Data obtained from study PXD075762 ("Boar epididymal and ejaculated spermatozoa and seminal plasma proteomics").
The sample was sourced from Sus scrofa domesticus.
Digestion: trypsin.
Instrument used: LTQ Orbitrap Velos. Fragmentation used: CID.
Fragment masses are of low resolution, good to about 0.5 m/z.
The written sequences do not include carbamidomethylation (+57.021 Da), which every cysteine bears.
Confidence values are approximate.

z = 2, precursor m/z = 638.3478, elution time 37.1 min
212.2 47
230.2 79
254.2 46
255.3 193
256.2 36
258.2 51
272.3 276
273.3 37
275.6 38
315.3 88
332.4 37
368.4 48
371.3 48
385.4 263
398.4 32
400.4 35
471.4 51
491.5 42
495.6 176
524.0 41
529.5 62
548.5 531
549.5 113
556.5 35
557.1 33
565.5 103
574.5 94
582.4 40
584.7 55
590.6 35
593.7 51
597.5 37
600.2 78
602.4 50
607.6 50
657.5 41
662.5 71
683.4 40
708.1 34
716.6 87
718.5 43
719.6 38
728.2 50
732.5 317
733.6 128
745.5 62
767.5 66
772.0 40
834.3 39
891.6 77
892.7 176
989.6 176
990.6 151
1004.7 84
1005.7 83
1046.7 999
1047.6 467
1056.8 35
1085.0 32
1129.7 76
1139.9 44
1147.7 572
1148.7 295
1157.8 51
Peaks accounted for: b(2)-H2O+ at 212.2, b(2)+ at 230.2, y(2)-H2O+ at 254.2, y(2)-NH3+ at 255.3, y(2)+ at 272.3, y(3)-NH3+ at 368.4, y(3)+ at 385.4, y(8)++ at 495.6, y(9)++ at 524.0, y(4)+ at 548.5, y(4)+ isotope at 549.5, y(10)-H2O++ at 565.5, y(10)++ at 574.5, y(5)-NH3+ at 602.4, b(6)+ at 657.5, y(6)+ at 732.5, y(6)+ isotope at 733.6, b(8)+ at 891.6, y(7)+ at 892.7, y(8)+ at 989.6, b(9)+ at 1004.7, y(9)+ at 1046.7, y(9)+ isotope at 1047.6, y(10)-H2O+ at 1129.7, y(10)+ at 1147.7, y(10)+ isotope at 1148.7
Peptide call: KTGPCLAYLPR
ID confidence: very strong, 99%
Molecular formula: C57H94N16O15S
Monoisotopic mass: 1274.6805 Da
Explained intensity: 74%
Residues the ladder does not order: P10-R11